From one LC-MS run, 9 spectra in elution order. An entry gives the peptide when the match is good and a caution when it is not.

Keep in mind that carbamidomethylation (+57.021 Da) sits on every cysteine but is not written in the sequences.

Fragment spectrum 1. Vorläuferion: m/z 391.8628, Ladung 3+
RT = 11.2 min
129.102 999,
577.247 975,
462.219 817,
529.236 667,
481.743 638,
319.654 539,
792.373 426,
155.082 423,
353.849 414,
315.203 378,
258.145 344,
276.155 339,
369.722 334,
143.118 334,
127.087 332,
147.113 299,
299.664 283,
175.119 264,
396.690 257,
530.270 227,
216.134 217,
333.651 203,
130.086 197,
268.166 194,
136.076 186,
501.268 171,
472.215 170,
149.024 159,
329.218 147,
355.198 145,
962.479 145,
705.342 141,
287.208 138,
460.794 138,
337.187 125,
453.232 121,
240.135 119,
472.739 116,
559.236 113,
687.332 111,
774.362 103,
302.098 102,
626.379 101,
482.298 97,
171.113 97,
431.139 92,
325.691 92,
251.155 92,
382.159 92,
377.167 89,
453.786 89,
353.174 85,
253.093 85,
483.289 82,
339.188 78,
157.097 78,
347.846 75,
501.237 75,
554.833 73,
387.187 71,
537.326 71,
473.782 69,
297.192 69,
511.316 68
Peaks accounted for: 129.102 y(1)-18; 577.247 y(5); 462.219 y(4); 481.743 y(9)^2; 792.373 y(7); 353.849 y(10)^3; 258.145 y(2)-18; 276.155 y(2); 147.113 y(1); 396.690 y(7)^2; 530.270 y(10)^2; 130.086 y(1)-17; 268.166 int(PGL); 329.218 int(LSK); 355.198 int(PGLS); 962.479 y(9); 705.342 y(6); 453.232 y(8)^2; 472.739 y(9)-18^2; 559.236 y(5)-18; 687.332 y(6)-18; 774.362 y(7)-18; 302.098 int(N(deam)GE); 431.139 int(N(deam)GEE); 353.174 y(6)^2; 387.187 y(3)-18
Putative IDs:
1) GGPGLSKN(deam)GEEK (confident, 99%)

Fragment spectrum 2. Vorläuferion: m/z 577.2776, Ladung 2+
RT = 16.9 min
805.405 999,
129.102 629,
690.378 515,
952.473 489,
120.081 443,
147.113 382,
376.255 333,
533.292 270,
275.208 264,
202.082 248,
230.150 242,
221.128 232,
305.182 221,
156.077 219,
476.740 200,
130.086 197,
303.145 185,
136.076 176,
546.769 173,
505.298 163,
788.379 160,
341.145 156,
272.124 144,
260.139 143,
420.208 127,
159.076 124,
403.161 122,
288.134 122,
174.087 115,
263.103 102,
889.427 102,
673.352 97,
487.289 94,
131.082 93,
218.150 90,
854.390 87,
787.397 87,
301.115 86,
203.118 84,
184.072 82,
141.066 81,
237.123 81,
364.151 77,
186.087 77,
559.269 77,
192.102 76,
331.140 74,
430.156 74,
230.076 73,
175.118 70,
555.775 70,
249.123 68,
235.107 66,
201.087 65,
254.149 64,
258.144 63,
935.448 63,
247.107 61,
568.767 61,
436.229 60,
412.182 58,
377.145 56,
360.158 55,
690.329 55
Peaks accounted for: 805.405 y(7); 129.102 y(1)-18; 690.378 y(6); 952.473 y(8); 120.081 imm. F; 147.113 y(1); 376.255 y(3); 275.208 y(2); 202.082 b(2); 230.150 int(TK); 221.128 int(TF-28); 476.740 y(8)^2; 130.086 y(1)-17; 505.298 y(4); 788.379 y(7)-17; 174.087 a(2); 263.103 int(FD); 673.352 y(6)-17; 487.289 y(4)-18; 787.397 y(7)-18; 301.115 int(DNA); 184.072 b(2)-18; 364.151 int(TFD); 186.087 int(NA); 331.140 b(3)-18; 430.156 int(DNAE); 230.076 int(DN); 249.123 int(TF); 235.107 int(FD-28); 201.087 int(AE); 935.448 y(8)-17; 568.767 p-17^2; 377.145 int(FDN)
Putative IDs:
1) (carb)-GTFDNAETKK (confident, 99%)

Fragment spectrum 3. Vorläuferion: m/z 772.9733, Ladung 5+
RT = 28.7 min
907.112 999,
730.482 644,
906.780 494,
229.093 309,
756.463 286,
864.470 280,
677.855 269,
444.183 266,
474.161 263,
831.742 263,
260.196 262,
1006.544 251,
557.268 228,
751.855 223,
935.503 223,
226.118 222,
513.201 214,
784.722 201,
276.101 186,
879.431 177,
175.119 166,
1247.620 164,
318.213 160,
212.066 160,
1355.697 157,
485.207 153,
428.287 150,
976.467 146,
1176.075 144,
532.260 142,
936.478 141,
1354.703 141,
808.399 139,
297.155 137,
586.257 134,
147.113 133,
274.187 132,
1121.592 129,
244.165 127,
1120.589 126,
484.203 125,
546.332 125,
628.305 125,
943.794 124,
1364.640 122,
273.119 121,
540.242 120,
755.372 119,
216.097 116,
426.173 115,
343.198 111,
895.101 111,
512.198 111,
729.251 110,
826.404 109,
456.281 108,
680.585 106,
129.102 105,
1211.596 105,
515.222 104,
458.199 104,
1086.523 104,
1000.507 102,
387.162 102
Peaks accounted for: 907.112 y(27)^3 iso1; 906.780 y(27)^3; 229.093 b(2); 864.470 y(8); 677.855 y(13)^2; 444.183 b(4); 831.742 y(25)^3; 1006.544 y(10); 557.268 b(5); 935.503 y(9); 226.118 int(AGP); 276.101 int(SMG); 879.431 y(17)^2; 175.119 y(1); 212.066 b(2)-17; 1355.697 y(13) iso1; 1176.075 y(23)^2; 1354.703 y(13); 297.155 int(PQA); 1121.592 y(11) iso1; 1120.589 y(11); 628.305 b(6); 273.119 int(SGQ); 540.242 b(5)-17; 216.097 int(ASG); 426.173 b(4)-18; 1211.596 y(24)^2; 1086.523 b(22)-18^2; 387.162 int(SGQN)
Putative IDs:
1) NNSQIASGQNQPQAAAGSHQLSMGQPHNAAGPSPHTLR selected as M+1 (leaning, 80%)
2) something else (doubtful, 20%)

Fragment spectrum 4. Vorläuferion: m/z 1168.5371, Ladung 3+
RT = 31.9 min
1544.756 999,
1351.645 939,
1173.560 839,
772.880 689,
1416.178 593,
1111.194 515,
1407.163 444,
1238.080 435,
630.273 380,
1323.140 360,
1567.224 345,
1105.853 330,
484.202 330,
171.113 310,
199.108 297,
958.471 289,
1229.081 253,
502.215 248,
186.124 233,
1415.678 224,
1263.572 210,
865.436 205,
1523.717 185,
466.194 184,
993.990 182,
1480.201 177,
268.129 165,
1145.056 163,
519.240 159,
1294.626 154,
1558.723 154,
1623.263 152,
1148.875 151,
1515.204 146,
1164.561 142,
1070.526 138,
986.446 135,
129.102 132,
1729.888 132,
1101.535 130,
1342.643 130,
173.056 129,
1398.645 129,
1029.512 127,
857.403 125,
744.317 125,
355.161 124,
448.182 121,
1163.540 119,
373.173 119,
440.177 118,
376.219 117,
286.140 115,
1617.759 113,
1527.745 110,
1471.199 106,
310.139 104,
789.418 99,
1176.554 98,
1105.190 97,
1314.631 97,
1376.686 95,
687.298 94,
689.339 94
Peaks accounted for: 1544.756 y(13); 1351.645 y(27)^2; 1173.560 y(23)^2; 772.880 y(13)^2; 1416.178 y(28)^2 iso1; 1111.194 y(33)^3; 1407.163 y(28)-17^2; 1238.080 y(24)^2; 630.273 int(PTSSEQ); 1323.140 y(26)^2; 1567.224 y(31)^2; 171.113 int(GL); 199.108 int(PT); 958.471 y(17)^2; 1229.081 y(24)-18^2; 502.215 int(PTSSE); 186.124 int(GK); 1415.678 y(28)^2; 1263.572 y(10); 865.436 y(15)^2; 1523.717 y(30)^2; 993.990 y(18)^2; 1480.201 y(29)^2; 268.129 int(PTS-18); 1145.056 y(22)^2; 1294.626 y(25)^2; 1558.723 y(31)-17^2; 1515.204 y(30)-17^2; 1164.561 y(23)-18^2; 129.102 y(1)-18; 1729.888 y(15); 1101.535 y(21)^2; 1342.643 y(27)-18^2; 173.056 b(1); 1029.512 y(19)^2; 373.173 int(PTSS); 440.177 b(4)-18; 376.219 y(3); 286.140 int(PTS); 1617.759 y(32)^2; 1527.745 y(13)-17; 1471.199 y(29)-18^2; 789.418 y(6); 1176.554 y(9); 1314.631 y(26)-17^2; 1376.686 y(11)
Putative IDs:
1) (carb)-EPTSSEQGGLEGSGSAAGEGKPALSEEERQEQTK (confident, 99%)

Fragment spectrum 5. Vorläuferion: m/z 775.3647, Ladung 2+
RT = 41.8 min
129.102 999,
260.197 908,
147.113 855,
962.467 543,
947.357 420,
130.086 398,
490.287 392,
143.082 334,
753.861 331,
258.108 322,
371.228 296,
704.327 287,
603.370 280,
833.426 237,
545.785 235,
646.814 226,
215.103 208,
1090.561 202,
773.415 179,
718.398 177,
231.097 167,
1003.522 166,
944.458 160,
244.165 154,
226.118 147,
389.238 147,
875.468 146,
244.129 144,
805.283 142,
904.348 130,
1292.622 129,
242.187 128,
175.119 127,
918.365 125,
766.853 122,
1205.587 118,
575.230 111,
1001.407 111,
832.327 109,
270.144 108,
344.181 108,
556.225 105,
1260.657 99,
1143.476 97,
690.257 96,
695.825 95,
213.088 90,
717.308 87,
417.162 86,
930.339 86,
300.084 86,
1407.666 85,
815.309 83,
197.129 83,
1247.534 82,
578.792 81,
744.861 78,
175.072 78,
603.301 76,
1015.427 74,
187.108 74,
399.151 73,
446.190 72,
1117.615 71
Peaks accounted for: 129.102 y(1)-18; 260.197 y(2); 147.113 y(1); 962.467 y(8); 947.357 b(8); 130.086 y(1)-17; 490.287 y(4); 143.082 b(1); 258.108 b(2); 371.228 y(3)-18; 704.327 y(12)^2; 603.370 y(5); 833.426 y(7); 545.785 y(9)^2; 646.814 y(11)^2; 1090.561 y(9); 718.398 y(6); 231.097 int(TE); 944.458 y(8)-18; 389.238 y(3); 244.129 int(DK); 1292.622 y(11); 242.187 y(2)-18; 766.853 p-17^2; 1205.587 y(10); 832.327 b(7); 344.181 int(ITE); 1143.476 b(10)-18; 213.088 int(TE-18); 717.308 b(6); 930.339 b(8)-17; 815.309 b(7)-17; 603.301 y(10)^2; 446.190 int(DSDK)
Putative IDs:
1) (carb)-VDSDKEDDITELK (confident, 99%)

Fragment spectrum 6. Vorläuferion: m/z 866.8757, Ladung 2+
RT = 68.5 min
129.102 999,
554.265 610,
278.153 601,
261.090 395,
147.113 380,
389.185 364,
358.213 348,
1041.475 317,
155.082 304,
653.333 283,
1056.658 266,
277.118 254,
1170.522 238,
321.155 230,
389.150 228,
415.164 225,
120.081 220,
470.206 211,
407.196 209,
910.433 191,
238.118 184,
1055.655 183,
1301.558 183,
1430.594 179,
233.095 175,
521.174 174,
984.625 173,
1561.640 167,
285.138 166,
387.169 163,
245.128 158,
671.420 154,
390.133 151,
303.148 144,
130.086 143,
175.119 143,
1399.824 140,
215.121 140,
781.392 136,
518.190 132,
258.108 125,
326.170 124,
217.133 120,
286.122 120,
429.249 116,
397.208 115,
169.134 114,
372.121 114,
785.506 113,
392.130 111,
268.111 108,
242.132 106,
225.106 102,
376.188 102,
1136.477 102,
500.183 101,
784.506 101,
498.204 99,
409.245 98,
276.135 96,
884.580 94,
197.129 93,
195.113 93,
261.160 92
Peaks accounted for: 129.102 y(1)-18; 554.265 y(4); 278.153 y(2); 147.113 y(1); 389.185 y(3)-18; 1041.475 y(8); 653.333 y(5); 1170.522 y(9); 389.150 int(MEQ); 415.164 b(3)-17; 120.081 imm. F; 407.196 y(3); 910.433 y(7); 1301.558 y(10); 1430.594 y(11); 521.174 int(MEME); 1561.640 y(12); 285.138 b(2)-18; 390.133 int(EME); 303.148 b(2); 130.086 y(1)-17; 781.392 y(6); 518.190 int(EMEQ); 286.122 b(2)-17; 372.121 int(EME-18); 392.130 int(MEM); 376.188 int(VFE)
Putative IDs:
1) (carb)-KMEMEMEQVFEMK (confident, 99%)

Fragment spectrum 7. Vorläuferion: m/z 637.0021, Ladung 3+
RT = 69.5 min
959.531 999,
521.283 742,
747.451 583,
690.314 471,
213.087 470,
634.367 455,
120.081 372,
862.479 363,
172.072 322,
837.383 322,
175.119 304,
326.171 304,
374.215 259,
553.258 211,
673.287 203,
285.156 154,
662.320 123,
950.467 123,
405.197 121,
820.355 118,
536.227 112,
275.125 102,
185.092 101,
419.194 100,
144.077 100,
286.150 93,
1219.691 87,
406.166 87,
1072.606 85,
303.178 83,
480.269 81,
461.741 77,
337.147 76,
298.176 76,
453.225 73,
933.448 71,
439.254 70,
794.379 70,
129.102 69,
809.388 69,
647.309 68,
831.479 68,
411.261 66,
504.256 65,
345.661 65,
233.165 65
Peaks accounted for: 959.531 y(8); 521.283 y(4); 747.451 y(6); 690.314 b(5); 213.087 int(PD); 634.367 y(5); 120.081 imm. F; 862.479 y(7); 172.072 b(1); 837.383 b(6); 175.119 y(1); 326.171 int(IPD); 374.215 y(3); 553.258 b(4); 673.287 b(5)-17; 285.156 b(2); 662.320 a(5); 950.467 b(7); 820.355 b(6)-17; 536.227 b(4)-17; 275.125 int(HH); 185.092 int(PD-28); 419.194 b(6)^2; 144.077 a(1); 286.150 y(2)-17; 1219.691 y(10); 406.166 int(MHH); 1072.606 y(9); 303.178 y(2); 480.269 y(8)^2; 337.147 b(5)-17^2; 933.448 b(7)-17; 439.254 int(IPDL); 809.388 a(6); 504.256 y(4)-17; 345.661 b(5)^2
Putative IDs:
1) (carb)-QIMHHFIPDLLFAQR (confident, 99%)

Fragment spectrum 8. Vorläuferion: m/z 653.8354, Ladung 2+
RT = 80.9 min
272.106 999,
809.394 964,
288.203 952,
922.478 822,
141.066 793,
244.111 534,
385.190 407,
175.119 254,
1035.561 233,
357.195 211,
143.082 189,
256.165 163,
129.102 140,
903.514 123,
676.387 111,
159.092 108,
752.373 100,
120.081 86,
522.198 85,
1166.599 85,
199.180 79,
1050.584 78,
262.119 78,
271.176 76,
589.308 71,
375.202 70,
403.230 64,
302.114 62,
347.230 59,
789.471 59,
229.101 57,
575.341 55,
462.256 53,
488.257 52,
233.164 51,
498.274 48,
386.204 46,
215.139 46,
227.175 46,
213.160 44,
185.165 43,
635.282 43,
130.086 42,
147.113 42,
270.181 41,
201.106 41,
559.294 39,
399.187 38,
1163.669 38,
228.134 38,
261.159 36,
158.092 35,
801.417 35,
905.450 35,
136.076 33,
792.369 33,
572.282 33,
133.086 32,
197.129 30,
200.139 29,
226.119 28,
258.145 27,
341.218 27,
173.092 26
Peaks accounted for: 272.106 b(2); 809.394 y(6); 288.203 y(2); 922.478 y(7); 141.066 b(1); 244.111 a(2); 385.190 b(3); 175.119 y(1); 1035.561 y(8); 357.195 a(3); 159.092 imm. W; 752.373 y(5); 522.198 int(GYWD); 1166.599 y(9); 199.180 int(IL-28); 271.176 y(2)-17; 589.308 y(4); 403.230 y(3); 302.114 int(WD); 498.274 b(4); 386.204 y(3)-17; 227.175 int(IL); 158.092 y(1)-17; 905.450 y(7)-17; 136.076 imm. Y; 792.369 y(6)-17; 572.282 y(4)-17
Putative IDs:
1) (carb)-PMILGYWDIR (confident, 99%)

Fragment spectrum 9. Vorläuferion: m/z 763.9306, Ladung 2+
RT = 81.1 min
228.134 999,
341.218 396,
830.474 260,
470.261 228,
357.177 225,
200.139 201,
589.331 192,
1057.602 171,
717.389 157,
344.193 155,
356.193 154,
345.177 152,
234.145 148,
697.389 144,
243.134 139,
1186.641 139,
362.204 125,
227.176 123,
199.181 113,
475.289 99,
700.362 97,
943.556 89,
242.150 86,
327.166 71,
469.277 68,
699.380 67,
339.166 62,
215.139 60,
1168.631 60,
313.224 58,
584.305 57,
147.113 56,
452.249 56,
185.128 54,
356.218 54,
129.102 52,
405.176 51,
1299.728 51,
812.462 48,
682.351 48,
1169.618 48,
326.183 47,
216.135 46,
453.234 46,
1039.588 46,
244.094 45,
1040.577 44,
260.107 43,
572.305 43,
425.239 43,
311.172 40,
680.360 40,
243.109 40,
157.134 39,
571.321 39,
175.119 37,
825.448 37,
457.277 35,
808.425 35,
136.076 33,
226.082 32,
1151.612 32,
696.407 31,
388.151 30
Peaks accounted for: 228.134 b(2); 341.218 b(3); 830.474 y(7); 470.261 b(4); 357.177 int(LEN); 200.139 a(2); 589.331 y(5); 1057.602 y(9); 717.389 y(6); 344.193 y(3)-18; 356.193 int(LQN); 345.177 y(3)-17; 234.145 y(2); 697.389 b(6); 243.134 int(LE); 1186.641 y(10); 362.204 y(3); 227.176 int(LL); 199.181 int(LL-28); 475.289 y(4); 700.362 y(6)-17; 943.556 y(8); 242.150 int(LQ); 469.277 int(NLLQ); 699.380 y(6)-18; 339.166 int(LEN-18); 215.139 int(LE-28); 1168.631 y(10)-18; 313.224 a(3); 584.305 b(5); 147.113 y(1); 452.249 b(4)-18; 356.218 int(LLE); 129.102 y(1)-18; 1299.728 y(11); 812.462 y(7)-18; 1169.618 y(10)-17; 216.135 y(2)-18; 1039.588 y(9)-18; 244.094 int(EN); 1040.577 y(9)-17; 572.305 y(5)-17; 680.360 b(6)-17; 243.109 int(QN); 571.321 y(5)-18; 457.277 y(4)-18; 226.082 int(EN-18)
Putative IDs:
1) (carb)-ALLENLLQNIQSK (confident, 99%)

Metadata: Source species: Homo sapiens. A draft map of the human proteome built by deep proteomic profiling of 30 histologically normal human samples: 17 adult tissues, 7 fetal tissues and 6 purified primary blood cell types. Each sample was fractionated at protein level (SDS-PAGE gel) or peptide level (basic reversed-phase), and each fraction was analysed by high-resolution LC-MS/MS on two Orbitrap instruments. Sample conditions: clinical group: histologically normal; time: adult; material: CD4+ T cells; extract: basic reversed-phase peptide fractionation; method: basic reversed-phase fractionation, LTQ Orbitrap Elite; fraction: 03. Cleaved with trypsin. Which fragmentation method? HCD.